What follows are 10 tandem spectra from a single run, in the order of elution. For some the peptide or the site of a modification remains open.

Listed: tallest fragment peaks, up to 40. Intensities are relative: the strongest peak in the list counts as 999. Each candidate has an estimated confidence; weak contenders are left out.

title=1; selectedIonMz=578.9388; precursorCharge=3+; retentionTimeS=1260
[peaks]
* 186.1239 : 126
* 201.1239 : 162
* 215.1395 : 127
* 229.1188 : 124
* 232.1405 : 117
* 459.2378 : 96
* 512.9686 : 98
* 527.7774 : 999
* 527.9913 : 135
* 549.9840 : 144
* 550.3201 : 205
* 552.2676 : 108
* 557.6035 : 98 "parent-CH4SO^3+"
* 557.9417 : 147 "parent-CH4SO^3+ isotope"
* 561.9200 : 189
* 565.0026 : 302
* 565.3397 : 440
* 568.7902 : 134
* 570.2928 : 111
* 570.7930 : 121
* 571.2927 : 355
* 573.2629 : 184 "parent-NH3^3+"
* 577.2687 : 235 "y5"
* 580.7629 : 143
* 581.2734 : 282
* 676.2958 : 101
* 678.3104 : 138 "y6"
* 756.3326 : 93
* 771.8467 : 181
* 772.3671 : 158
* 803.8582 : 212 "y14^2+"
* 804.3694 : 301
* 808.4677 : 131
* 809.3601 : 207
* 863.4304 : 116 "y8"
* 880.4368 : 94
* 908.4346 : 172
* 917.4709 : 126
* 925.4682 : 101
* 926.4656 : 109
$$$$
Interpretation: KPAEDEW[Oxidation]GKTPDAM[Oxidation]K [0.30]
Observed mass: 1733.795 Da

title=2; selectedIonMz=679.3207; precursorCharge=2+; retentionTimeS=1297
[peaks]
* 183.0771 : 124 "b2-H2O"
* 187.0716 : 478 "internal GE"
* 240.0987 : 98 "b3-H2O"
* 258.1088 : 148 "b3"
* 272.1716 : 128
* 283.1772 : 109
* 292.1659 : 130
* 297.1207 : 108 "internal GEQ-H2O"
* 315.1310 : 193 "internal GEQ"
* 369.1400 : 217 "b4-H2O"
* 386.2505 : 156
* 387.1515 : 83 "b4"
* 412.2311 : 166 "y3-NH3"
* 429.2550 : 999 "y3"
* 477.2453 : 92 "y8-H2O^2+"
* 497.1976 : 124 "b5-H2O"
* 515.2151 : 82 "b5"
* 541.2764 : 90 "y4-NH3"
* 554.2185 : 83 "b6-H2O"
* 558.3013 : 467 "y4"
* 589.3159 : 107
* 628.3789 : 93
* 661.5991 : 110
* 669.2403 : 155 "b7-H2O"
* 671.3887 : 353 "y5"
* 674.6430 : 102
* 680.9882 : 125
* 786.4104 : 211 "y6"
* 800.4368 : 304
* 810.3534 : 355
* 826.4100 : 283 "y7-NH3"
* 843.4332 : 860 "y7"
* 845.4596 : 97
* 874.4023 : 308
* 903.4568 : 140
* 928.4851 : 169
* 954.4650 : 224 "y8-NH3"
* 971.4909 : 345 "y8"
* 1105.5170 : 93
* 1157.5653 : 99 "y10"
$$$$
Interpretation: EAGEQGDIEPR[Deamidated]R [0.55] / EAGEQGDIEPRR[Deamidated] [0.30]
The fragments leave the site open.
From protein: Ras GTPase-activating protein-binding protein 1 (G3BP1, Q13283)
Protein positions: 321-332
Observed mass: 1356.627 Da

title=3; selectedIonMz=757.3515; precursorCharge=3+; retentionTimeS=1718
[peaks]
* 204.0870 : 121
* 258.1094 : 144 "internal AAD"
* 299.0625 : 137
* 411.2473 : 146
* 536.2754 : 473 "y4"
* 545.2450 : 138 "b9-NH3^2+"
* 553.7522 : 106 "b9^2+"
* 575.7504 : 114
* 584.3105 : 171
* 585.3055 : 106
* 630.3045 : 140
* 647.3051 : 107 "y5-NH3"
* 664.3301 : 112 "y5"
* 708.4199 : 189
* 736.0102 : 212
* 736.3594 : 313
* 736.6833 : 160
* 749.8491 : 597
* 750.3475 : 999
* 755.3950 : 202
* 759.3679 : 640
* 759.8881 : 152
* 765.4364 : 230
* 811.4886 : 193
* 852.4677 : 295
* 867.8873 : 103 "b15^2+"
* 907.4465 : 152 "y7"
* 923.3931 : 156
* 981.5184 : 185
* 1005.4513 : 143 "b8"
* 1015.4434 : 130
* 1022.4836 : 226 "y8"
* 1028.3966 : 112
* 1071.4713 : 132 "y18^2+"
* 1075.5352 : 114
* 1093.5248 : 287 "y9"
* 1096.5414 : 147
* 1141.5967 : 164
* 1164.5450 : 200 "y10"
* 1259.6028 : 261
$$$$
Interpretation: KLGEMW[Dioxidation]NNTAADDKQPYEK [0.20] / KLGEM[Dioxidation]WNNTAADDKQPYEK [0.15]
The fragments leave the site open.
Observed mass: 2269.033 Da

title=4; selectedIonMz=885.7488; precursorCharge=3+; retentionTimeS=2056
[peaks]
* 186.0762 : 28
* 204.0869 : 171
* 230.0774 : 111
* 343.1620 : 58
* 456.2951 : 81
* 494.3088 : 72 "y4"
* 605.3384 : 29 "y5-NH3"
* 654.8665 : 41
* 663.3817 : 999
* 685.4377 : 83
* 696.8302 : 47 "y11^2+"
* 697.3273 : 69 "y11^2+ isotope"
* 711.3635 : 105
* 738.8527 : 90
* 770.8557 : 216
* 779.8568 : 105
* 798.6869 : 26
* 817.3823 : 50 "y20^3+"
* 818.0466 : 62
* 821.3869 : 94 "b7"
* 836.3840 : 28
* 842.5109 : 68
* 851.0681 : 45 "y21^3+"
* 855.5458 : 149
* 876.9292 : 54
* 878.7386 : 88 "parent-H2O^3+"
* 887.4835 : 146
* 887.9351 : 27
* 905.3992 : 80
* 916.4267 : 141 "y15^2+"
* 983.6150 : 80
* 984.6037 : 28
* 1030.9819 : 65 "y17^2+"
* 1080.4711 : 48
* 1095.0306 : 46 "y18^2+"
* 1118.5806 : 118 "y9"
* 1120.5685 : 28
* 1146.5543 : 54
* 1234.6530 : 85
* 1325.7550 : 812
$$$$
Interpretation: TTC[Carbamidomethyl]TKTQPNLDNC[Carbamidomethyl]PFHDQPHLK isolated at M+3 [0.90]
From protein: Cystatin-C (CST3, P01034)
Protein positions: 97-118
Observed mass: 2654.225 Da (M+3 peak)

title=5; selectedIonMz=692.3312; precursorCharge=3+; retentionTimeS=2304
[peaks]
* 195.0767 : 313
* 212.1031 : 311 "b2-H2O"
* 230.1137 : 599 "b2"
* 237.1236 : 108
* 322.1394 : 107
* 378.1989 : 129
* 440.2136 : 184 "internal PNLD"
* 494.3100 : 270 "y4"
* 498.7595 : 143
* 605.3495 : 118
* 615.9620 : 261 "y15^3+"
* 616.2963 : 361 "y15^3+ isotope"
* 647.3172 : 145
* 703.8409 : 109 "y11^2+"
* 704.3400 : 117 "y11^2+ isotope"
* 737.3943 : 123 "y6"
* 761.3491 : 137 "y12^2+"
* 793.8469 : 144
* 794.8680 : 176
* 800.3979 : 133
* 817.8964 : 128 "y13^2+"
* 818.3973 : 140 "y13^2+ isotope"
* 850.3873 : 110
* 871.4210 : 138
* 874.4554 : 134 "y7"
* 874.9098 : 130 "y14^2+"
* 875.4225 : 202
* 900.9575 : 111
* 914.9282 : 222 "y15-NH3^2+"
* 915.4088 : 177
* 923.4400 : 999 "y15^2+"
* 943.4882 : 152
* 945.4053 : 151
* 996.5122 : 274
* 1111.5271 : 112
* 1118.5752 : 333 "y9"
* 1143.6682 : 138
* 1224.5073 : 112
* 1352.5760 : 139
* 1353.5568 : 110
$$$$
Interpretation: TQPNLDNC[Propionamide]PFHDQPHLK [0.75]
Observed mass: 2073.972 Da

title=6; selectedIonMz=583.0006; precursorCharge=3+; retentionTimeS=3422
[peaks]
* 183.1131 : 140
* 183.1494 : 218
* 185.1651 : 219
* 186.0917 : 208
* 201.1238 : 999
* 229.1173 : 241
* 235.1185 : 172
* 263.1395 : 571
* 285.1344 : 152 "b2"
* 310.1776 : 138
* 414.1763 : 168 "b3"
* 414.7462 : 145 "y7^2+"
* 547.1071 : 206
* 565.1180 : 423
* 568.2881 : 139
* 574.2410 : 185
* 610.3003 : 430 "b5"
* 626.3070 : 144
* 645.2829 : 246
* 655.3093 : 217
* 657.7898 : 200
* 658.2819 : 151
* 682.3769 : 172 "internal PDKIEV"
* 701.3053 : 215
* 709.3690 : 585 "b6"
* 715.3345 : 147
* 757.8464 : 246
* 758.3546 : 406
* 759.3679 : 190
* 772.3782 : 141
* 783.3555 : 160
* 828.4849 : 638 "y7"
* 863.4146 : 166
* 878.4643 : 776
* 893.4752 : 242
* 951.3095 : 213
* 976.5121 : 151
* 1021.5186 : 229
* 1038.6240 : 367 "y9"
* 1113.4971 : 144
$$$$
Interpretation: HFEPVVPLPDKIEVK [0.80]
Observed mass: 1745.980 Da

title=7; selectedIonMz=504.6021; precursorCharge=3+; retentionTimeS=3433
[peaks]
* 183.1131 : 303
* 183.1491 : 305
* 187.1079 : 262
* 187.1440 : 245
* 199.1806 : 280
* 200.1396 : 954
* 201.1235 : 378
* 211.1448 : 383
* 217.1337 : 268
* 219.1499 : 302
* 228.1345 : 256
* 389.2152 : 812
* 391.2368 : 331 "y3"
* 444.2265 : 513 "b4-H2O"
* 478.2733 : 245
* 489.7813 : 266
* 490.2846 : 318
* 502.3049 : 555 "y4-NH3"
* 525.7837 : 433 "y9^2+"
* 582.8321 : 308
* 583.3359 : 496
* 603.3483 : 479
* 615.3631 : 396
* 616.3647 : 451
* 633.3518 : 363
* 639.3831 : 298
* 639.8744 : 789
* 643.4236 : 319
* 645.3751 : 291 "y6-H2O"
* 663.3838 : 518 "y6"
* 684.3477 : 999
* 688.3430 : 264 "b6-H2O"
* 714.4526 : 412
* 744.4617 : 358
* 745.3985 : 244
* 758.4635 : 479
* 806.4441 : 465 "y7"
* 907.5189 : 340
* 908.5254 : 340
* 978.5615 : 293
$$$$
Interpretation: QSVFPFE[Methyl]SGKPFK [0.40]
Observed mass: 1510.784 Da

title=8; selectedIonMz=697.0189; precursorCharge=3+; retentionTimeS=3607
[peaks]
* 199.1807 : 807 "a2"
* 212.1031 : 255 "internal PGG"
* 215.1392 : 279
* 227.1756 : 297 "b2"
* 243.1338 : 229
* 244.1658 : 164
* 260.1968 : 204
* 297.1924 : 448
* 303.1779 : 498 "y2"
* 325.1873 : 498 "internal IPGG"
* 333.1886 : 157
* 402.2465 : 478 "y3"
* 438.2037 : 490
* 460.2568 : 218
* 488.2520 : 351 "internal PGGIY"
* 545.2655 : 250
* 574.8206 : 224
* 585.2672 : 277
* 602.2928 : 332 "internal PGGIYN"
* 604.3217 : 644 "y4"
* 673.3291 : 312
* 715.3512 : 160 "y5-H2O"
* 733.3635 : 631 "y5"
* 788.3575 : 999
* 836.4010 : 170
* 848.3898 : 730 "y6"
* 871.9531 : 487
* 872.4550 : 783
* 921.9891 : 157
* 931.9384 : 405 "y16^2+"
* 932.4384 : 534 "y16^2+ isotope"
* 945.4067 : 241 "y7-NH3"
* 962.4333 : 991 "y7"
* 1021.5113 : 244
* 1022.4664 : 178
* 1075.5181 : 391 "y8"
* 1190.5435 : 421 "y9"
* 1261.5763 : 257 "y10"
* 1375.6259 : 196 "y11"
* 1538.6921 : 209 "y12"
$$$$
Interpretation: IIPGGIYNADLNDEW[Oxidation]VQR [0.90]
Error: +3.5 ppm
From protein: Cystatin-SN (CST1, P01037)
Protein positions: 29-46
Observed mass: 2088.035 Da

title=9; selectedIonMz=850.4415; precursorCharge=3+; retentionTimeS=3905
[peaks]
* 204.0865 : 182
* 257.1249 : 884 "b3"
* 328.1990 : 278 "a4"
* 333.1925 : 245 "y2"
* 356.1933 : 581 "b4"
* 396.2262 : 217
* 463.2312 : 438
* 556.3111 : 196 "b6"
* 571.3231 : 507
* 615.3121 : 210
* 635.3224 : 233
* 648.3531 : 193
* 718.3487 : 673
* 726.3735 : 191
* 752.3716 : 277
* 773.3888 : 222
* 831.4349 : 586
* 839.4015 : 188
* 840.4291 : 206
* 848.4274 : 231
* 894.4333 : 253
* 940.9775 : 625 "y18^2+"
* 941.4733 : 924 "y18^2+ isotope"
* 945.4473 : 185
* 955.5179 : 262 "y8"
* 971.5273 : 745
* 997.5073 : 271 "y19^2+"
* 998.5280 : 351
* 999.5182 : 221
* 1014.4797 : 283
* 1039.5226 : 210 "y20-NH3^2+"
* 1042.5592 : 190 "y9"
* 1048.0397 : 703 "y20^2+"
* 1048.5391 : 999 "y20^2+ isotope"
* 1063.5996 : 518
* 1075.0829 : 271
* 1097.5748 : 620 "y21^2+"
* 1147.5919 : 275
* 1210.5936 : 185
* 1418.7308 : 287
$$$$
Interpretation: AGQVVTIW[Oxidation]AAGAGATHSPPTDLVWK [0.30]
Observed mass: 2548.303 Da

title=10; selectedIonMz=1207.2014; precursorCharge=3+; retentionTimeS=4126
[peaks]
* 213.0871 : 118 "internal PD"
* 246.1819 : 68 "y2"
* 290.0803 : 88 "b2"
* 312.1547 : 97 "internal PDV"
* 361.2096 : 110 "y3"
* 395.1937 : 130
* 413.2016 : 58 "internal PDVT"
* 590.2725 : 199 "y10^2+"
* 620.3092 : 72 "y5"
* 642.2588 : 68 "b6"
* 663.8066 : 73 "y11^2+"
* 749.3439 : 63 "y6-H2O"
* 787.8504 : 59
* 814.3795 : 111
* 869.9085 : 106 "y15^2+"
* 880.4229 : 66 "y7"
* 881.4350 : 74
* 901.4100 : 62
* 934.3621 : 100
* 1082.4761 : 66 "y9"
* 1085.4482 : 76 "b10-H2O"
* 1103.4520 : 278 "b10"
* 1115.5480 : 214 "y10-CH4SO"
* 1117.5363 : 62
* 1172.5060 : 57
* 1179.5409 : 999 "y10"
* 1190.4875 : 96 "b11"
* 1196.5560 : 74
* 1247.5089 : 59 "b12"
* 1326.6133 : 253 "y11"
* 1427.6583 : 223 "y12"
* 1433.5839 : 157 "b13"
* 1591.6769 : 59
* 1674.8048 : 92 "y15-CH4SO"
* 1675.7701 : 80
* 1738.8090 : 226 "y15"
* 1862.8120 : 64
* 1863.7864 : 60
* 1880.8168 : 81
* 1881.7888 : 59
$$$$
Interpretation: C[Carbamidomethyl]EPPGTTC[Carbamidomethyl]TVSGWGTTTSPDVTFPSDLM[Oxidation]C[Carbamidomethyl]VDVK isolated at M+1 [0.99]
From protein: Kallikrein-7 (KLK7, P49862)
Protein positions: 137-169
Observed mass: 3618.582 Da (M+1 peak)

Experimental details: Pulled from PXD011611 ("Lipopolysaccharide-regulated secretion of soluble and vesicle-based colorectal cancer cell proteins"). The sample was taken from Homo sapiens. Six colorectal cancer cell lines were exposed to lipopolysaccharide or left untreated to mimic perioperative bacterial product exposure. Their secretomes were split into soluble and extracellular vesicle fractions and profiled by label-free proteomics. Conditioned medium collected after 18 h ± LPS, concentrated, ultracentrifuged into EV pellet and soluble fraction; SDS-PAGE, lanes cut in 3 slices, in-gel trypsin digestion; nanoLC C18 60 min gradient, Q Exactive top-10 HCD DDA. The sample: health: colorectal cancer. The protease here was trypsin. Acquisition: HCD on Q Exactive.